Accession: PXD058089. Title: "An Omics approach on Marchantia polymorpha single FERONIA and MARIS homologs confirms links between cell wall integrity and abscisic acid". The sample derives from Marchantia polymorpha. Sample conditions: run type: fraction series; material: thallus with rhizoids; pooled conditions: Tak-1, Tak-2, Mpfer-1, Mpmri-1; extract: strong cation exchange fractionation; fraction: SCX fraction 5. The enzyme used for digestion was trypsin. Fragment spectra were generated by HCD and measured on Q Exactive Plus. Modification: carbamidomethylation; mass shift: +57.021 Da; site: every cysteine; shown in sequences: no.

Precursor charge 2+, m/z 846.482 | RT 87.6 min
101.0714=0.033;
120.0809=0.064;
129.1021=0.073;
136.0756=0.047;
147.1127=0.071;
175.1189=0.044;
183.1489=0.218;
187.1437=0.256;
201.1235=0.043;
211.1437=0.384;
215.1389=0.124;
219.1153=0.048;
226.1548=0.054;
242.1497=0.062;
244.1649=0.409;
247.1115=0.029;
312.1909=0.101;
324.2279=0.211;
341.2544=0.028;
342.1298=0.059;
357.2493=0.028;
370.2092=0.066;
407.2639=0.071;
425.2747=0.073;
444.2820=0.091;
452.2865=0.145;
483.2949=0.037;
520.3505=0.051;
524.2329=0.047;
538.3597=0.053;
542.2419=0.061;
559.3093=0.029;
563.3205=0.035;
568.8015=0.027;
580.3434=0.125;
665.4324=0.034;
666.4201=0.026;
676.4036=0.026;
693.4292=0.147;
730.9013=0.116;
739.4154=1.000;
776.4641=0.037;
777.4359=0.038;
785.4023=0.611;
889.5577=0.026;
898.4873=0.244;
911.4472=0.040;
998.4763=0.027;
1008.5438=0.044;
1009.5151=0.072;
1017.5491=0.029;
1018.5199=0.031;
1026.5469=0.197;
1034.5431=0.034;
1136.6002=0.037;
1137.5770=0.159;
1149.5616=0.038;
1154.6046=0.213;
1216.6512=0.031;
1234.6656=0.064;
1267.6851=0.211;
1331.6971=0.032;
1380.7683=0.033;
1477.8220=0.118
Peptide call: TLPLLQQLPEDSLPK - 99%
Mods: none
Chemical formula: C77H130N18O24
Theoretical neutral mass: 1690.9505 Da
Explained intensity: 89%
Bond coverage: 12 of 14
Residues the ladder does not order: T1-L2, P9-E10
Fragment matches:
101.0714=0.033 (imm Q);
120.0809=0.064 (none);
129.1021=0.073 (y1-H2O);
136.0756=0.047 (none);
147.1127=0.071 (y1);
175.1189=0.044 (none);
183.1489=0.218 (int(LP-CO));
187.1437=0.256 (a2);
201.1235=0.043 (int(SL));
211.1437=0.384 (int(LP));
215.1389=0.124 (b2);
219.1153=0.048 (none);
226.1548=0.054 (y2-H2O);
242.1497=0.062 (int(LQ));
244.1649=0.409 (y2);
247.1115=0.029 (none);
312.1909=0.101 (b3);
324.2279=0.211 (int(LPL));
341.2544=0.028 (none);
342.1298=0.059 (int(PED));
357.2493=0.028 (y3);
370.2092=0.066 (int(LQQ));
407.2639=0.071 (b4-H2O);
425.2747=0.073 (b4);
444.2820=0.091 (y4);
452.2865=0.145 (int(PLLQ));
483.2949=0.037 (int(LLQQ));
520.3505=0.051 (b5-H2O);
524.2329=0.047 (none);
538.3597=0.053 (b5);
542.2419=0.061 (int(PEDSL));
559.3093=0.029 (y5);
563.3205=0.035 (none);
568.8015=0.027 (y10-H2O²⁺);
580.3434=0.125 (int(PLLQQ));
665.4324=0.034 (none);
666.4201=0.026 (b6);
676.4036=0.026 (none);
693.4292=0.147 (int(PLLQQL));
730.9013=0.116 (y13-NH3²⁺);
739.4154=1.000 (y13²⁺);
776.4641=0.037 (b7-H2O);
777.4359=0.038 (none);
785.4023=0.611 (y7);
889.5577=0.026 (b8-H2O);
898.4873=0.244 (y8);
911.4472=0.040 (none);
998.4763=0.027 (none);
1008.5438=0.044 (y9-H2O);
1009.5151=0.072 (y9-NH3);
1017.5491=0.029 (none);
1018.5199=0.031 (none);
1026.5469=0.197 (y9);
1034.5431=0.034 (none);
1136.6002=0.037 (y10-H2O);
1137.5770=0.159 (y10-NH3);
1149.5616=0.038 (none);
1154.6046=0.213 (y10);
1216.6512=0.031 (none);
1234.6656=0.064 (none);
1267.6851=0.211 (y11);
1331.6971=0.032 (none);
1380.7683=0.033 (y12);
1477.8220=0.118 (y13)